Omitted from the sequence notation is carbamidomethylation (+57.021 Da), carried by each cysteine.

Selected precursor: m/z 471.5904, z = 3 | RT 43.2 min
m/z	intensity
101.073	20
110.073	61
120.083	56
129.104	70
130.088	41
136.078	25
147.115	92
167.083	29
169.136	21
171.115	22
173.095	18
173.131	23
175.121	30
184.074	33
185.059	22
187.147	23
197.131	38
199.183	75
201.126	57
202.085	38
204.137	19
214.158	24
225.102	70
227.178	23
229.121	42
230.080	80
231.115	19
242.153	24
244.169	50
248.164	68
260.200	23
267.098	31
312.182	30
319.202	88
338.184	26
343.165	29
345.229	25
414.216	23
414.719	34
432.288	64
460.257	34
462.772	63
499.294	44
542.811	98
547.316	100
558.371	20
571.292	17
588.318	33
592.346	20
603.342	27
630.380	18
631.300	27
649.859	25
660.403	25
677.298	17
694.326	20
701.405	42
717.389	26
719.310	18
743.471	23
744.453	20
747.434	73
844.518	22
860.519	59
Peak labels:
- 147.115: y1
- 248.164: y2
- 319.202: y3
- 432.288: y4
- 547.316: y5
- 660.403: y6
- 747.434: y7
- 860.519: y8
- 499.294: y9++
- 542.811: y10++
- 592.346: y11++
- 649.859: y12++
- 230.080: b2
- 129.104: y1-H2O
- 130.088: y1-NH3
- 202.085: a2
- 338.184: int SHL
- 110.073: immonium H
Likeliest peptide: NDVSHLSIDIATK (confident, 99%)
Monoisotopic mass: 1411.7307 Da; Precursor error: +13.2 ppm; Matched intensity: 44%; Backbone bonds with an ion: 12 of 12; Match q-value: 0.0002; Protein match: ATP synthase subunit b (atpF, A0AAW9JYK0); Protein's organism: Carnobacterium maltaromaticum; Measured neutral mass: 1411.749 Da; Order not fixed by the main ion series: none
Apparently also in the isolation window: QLLQDLGR, charge 2, m/z 471.78; its peaks: y1 175.121, b2 242.153, y3 345.229, y4 460.257, y5 588.318, y6 701.405

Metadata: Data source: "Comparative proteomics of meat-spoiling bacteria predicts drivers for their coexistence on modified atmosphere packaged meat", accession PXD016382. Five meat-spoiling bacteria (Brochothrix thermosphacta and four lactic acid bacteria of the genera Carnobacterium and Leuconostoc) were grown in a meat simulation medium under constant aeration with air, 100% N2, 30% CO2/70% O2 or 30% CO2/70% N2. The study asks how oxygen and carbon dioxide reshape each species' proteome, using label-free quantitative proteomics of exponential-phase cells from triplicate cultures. Experimental condition: material: bacterial cells; medium: meat simulation medium; time: exponential growth phase. The digesting enzyme was trypsin. Recorded with HCD fragmentation (instrument: Q Exactive HF-X).